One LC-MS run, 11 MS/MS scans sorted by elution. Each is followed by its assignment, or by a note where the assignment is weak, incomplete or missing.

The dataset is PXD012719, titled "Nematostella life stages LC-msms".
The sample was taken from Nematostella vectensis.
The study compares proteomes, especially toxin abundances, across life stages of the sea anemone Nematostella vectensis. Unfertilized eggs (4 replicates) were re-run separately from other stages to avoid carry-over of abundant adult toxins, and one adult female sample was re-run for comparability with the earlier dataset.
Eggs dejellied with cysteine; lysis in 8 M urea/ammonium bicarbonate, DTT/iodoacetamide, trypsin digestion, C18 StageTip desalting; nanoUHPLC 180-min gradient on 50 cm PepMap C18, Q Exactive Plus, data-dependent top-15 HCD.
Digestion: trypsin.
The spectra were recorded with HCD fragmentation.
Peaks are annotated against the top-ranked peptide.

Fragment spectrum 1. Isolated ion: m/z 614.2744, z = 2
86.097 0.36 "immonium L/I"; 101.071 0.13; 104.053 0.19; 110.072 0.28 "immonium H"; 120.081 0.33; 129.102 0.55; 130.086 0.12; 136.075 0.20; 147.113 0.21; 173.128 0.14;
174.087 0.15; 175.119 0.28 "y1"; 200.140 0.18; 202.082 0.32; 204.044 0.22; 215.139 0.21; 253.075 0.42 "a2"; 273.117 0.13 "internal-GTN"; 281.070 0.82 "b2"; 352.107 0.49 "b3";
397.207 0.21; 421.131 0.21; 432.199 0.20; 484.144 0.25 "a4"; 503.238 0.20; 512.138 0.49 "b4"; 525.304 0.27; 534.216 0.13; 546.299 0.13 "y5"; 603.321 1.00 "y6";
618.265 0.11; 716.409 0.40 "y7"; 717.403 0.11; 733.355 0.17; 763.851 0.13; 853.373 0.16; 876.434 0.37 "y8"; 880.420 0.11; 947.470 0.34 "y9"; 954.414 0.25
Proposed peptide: C[Pyro-carbamidomethyl]HAC[Carbamidomethyl]IGGTNVR
ID confidence: moderate

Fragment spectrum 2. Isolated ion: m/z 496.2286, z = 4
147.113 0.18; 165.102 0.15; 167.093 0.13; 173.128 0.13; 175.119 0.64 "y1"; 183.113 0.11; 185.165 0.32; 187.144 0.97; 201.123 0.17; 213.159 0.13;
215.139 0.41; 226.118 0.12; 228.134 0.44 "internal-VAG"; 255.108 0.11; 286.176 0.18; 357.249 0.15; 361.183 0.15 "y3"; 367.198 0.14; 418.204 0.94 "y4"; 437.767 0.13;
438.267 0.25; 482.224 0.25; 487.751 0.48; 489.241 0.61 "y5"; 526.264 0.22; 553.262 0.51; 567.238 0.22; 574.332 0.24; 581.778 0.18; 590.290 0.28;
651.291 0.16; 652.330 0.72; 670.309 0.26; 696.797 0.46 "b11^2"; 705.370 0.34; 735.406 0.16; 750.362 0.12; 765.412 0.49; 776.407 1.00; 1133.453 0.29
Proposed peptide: MKGDYYRYEGEVAGADR with an M+2 precursor
ID confidence: strong
Share of listed intensity explained: 25% | From protein: 14-3-3 domain-containing protein (NEMVEDRAFT_v1g184113, A7S0E0) | Order not fixed by the main ion series: M1-E11, A15-D16

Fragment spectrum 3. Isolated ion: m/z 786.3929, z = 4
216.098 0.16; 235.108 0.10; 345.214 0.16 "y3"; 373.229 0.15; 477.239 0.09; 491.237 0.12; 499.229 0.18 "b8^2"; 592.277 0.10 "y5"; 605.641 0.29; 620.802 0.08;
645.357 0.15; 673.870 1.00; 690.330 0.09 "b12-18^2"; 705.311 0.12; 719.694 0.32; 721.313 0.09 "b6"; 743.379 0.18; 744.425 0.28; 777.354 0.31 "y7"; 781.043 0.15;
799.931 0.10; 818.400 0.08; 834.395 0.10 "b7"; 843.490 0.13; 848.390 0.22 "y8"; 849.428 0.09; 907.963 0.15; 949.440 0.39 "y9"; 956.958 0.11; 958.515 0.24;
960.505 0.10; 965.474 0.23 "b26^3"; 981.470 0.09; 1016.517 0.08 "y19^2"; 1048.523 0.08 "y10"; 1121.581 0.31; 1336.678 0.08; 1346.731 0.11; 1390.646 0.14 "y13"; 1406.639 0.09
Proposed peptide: ALM[Oxidation]DHHIYLEGTLLKPNMVTAGQSC[Carbamidomethyl]PTK with an M+1 precursor
ID confidence: moderate
Competing matches: ALMDHHIYLEGTLLKPNM[Oxidation]VTAGQSC[Carbamidomethyl]PTK with an M+1 precursor (very weak)
The doubt is over which residue is modified.
From protein: Fructose-bisphosphate aldolase (NEMVEDRAFT_v1g244812, A7SF13)

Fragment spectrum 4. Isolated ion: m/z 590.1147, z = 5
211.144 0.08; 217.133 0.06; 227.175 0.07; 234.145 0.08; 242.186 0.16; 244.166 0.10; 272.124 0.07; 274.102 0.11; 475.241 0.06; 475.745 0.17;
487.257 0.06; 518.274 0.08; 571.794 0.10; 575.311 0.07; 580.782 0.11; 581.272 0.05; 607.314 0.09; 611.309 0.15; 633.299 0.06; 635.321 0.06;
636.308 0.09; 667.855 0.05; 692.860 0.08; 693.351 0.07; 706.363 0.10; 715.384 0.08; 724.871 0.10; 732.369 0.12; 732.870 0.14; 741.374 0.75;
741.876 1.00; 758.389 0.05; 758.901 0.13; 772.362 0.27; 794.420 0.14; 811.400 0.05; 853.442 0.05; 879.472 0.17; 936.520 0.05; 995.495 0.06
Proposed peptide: not identified

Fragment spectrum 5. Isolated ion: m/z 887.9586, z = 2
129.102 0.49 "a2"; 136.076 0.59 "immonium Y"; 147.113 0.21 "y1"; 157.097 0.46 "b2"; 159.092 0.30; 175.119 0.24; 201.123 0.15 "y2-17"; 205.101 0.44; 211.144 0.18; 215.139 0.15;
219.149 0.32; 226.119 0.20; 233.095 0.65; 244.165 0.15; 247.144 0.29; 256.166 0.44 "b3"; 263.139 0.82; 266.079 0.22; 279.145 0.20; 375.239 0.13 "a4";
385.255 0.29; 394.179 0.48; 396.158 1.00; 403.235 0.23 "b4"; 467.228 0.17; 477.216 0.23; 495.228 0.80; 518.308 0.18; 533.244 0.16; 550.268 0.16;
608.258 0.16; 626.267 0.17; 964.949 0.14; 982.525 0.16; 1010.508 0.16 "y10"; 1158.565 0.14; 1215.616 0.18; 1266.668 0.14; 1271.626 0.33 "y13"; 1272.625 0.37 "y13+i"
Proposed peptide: GVVFVGGFSYADVLGSAK with an M+2 precursor
ID confidence: moderate

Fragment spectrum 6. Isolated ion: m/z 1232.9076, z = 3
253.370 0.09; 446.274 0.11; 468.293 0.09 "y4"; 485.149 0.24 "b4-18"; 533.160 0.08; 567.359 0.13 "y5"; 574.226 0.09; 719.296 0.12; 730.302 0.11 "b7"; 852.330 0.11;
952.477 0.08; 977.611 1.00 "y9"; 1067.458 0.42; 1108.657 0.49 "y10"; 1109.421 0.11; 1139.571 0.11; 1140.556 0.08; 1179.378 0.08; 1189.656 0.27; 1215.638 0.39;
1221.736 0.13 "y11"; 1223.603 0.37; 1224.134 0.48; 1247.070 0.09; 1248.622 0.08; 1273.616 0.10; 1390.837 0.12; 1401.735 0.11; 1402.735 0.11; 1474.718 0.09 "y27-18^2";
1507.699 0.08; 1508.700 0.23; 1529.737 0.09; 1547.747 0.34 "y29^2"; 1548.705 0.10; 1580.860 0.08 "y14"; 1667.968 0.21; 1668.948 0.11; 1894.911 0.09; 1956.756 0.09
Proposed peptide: EEEDVGAGDQ[Deamidated]GLMFGYATDETEELMPLTVVLAHK with an M+1 precursor
ID confidence: very weak
Competing matches: EEEDVGAGDQGLMFGYATDETEELMPLTVVLAHK with an M+2 precursor (very weak)
The 1 Da shift has two readings: isotope or deamidation.

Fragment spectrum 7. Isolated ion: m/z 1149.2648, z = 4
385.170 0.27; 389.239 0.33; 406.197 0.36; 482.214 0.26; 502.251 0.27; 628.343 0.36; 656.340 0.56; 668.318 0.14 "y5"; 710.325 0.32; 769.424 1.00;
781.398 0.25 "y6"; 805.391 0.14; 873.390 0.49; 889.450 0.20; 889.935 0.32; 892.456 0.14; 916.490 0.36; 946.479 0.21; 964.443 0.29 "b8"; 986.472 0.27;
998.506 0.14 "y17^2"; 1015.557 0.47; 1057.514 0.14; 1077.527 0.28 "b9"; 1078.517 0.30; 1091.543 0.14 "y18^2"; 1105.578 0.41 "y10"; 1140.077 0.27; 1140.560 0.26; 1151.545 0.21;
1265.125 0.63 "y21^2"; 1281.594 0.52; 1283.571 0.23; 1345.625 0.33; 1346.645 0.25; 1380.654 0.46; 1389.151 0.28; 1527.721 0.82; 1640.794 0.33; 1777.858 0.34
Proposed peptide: LDGLYEC[Carbamidomethyl]ILC[Carbamidomethyl]AC[Carbamidomethyl]C[Carbamidomethyl]STSC[Carbamidomethyl]PSYWWNADKYLGPAVLMQAYR with an M+2 precursor
ID confidence: weak

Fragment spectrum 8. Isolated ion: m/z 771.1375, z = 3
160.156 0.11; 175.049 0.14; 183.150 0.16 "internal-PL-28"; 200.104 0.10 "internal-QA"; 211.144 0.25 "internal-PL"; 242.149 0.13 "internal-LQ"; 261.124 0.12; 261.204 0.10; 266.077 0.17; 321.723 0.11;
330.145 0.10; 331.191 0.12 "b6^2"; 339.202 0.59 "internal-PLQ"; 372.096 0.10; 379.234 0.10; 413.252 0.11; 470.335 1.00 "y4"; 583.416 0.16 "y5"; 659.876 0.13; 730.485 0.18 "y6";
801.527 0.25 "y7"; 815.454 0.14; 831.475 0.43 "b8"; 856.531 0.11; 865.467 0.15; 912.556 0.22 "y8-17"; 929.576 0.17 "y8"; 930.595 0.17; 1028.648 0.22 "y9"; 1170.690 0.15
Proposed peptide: VFKANTVAPLQIVQAFLPLLK with an M+1 precursor
ID confidence: strong
Share of listed intensity explained: 66% | Order not fixed by the main ion series: V1-T6, V7-A8, P9-I12, P18-K21

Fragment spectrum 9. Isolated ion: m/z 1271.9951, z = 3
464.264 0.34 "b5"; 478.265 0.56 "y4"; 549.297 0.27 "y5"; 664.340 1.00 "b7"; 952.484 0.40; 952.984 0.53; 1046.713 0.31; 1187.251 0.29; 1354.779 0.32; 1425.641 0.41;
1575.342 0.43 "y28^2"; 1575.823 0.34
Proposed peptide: AAIHAEAPEFVEMSTEQEILETGIKVVDLLAPYAK with an M+1 precursor
ID confidence: weak

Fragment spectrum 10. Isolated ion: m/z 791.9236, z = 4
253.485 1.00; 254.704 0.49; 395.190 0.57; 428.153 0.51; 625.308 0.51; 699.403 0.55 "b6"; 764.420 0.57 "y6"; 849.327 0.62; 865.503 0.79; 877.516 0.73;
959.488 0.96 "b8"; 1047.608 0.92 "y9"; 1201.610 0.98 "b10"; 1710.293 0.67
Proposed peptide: KLTEQVMELEIDTSEKLEGIIDIIFEK with an M+1 precursor
ID confidence: weak

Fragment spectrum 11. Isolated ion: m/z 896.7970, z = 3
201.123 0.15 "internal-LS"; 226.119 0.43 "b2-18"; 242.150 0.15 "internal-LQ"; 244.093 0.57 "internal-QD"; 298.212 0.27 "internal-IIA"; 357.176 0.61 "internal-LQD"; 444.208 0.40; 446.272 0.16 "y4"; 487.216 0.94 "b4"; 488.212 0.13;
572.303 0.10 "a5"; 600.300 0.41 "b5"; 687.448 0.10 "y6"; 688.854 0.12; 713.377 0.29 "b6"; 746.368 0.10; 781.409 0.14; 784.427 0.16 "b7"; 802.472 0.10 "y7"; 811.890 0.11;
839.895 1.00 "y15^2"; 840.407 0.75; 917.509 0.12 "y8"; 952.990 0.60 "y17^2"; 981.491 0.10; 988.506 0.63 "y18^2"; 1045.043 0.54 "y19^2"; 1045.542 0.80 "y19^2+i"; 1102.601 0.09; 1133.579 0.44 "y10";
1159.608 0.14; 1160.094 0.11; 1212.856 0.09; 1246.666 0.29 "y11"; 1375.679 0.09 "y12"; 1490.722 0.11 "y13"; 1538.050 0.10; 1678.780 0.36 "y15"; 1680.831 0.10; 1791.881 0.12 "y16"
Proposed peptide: [Carbamyl]-SLQDIIAILGMDELSEDDKLTVAR
ID confidence: moderate